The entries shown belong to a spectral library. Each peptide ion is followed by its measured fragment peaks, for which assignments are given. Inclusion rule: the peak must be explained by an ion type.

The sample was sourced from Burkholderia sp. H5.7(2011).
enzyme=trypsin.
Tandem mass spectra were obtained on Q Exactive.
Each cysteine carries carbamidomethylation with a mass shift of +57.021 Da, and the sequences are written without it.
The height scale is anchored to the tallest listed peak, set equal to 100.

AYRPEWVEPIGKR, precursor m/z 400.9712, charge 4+
136.076 40 immonium Y
159.092 31 immonium W
175.119 34 y1
186.125 5 GK internal
199.108 4 PE-CO internal
201.124 11 VE-CO internal
207.113 22 a2
227.103 5 PE internal
229.117 6 VE internal
254.162 7 RP internal
285.690 36 y5++
320.173 6 YR internal
341.206 22 y6-H2O++
343.209 6 y3-NH3
360.236 43 y3
383.204 7 RPE internal
391.209 10 b3
473.320 21 y4
546.268 14 YRPE internal
553.346 4 y5-NH3
569.283 13 RPEW internal
570.373 100 y5
589.306 7 a5
617.301 16 b5
681.407 11 y6-H2O
699.417 25 y6
798.481 4 y7
Assignment confidence: 0.99

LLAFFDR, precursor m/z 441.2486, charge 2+
86.097 100 immonium L/I
120.081 11 immonium F
157.134 3 LA-CO internal
158.092 1 y1-NH3
175.119 21 y1
185.129 1 LA internal
191.118 5 AF-CO internal
199.181 55 a2
219.114 4 AF internal
227.176 20 b2
273.120 3 y2-NH3
298.212 1 b3
420.190 7 y3-NH3
437.215 10 y3
584.284 19 y4
638.294 1 y5-NH3
655.321 69 y5
768.406 13 y6
Assignment confidence: 0.99

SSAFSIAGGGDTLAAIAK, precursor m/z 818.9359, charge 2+
120.081 35 immonium F
129.103 13 y1-H2O
147.113 10 y1
157.061 11 b2-H2O
175.072 5 b2
191.118 6 AF-CO internal
201.124 8 y2-NH3
218.150 22 y2
219.114 6 AF internal
228.098 49 b3-H2O
235.108 9 FS internal
246.109 28 b3
288.135 8 SAF-H2O internal
306.145 8 SAF internal
331.234 13 y3
365.183 14 a4
375.166 9 b4-H2O
393.177 12 b4
402.271 23 y4
462.198 18 b5-H2O
473.309 18 y5
480.209 11 b5
575.283 11 b6-H2O
687.443 13 y7
859.494 10 y9
916.512 23 y10
973.534 86 y11
1044.570 100 y12
1157.651 19 y13
1244.688 23 y14
Assignment confidence: 0.99